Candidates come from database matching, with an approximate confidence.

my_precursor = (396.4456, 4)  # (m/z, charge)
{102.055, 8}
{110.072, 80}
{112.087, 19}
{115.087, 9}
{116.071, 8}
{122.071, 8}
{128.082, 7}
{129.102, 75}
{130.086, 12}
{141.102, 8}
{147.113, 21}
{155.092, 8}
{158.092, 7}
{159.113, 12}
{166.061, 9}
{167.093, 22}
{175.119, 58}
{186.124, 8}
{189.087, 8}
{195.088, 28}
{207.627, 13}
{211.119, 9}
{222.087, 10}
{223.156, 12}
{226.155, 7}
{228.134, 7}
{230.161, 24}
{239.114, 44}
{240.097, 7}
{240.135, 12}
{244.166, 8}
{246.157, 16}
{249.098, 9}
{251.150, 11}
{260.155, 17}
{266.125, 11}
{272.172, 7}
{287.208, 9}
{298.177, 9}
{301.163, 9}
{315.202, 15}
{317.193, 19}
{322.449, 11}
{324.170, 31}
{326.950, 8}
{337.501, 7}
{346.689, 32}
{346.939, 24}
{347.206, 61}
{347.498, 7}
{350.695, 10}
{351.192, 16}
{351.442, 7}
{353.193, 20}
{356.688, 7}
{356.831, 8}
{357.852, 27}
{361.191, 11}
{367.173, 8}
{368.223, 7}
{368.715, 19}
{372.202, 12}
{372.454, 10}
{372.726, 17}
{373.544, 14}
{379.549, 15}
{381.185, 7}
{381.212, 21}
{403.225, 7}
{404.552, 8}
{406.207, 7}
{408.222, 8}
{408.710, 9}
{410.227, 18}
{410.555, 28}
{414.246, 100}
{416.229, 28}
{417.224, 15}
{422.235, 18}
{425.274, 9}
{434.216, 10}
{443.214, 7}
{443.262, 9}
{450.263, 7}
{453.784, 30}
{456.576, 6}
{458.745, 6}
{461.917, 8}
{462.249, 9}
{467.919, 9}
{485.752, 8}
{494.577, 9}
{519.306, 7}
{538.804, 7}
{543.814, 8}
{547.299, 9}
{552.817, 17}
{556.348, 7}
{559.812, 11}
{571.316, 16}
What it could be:
- THQPERPRS[Phospho]PAAR: 0.99
Modified residues: phosphorylation on S9
Formula: C62H104N25O22P
Precursor mass error: +0.5 ppm
Source protein: Zinc finger protein 219 (ZNF219, Q9P2Y4)
Stretches of unproven order: P4-S9
Fragment ions: Imm-E = 102.055; Imm-H = 110.072; Imm-R-NH3 = 112.087; y1-NH3 = 158.092; y1 = 175.119; y4^2 = 207.627; a2 = 211.119; b2 = 239.114; int(PAA) = 240.135; y2 = 246.157; y3 = 317.193; b3 = 367.173; y7-H3PO4^2 = 368.715; y10^3 = 406.207; y4 = 414.246; y12^3 = 494.577; y10-H3PO4^2 = 559.812

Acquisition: Sample from Homo sapiens. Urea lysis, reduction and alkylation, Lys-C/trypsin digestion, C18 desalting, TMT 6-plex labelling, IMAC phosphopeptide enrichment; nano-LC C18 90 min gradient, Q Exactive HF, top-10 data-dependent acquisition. Conditions of this sample: material: cultured cells (cell line). Data were collected on Q Exactive HF.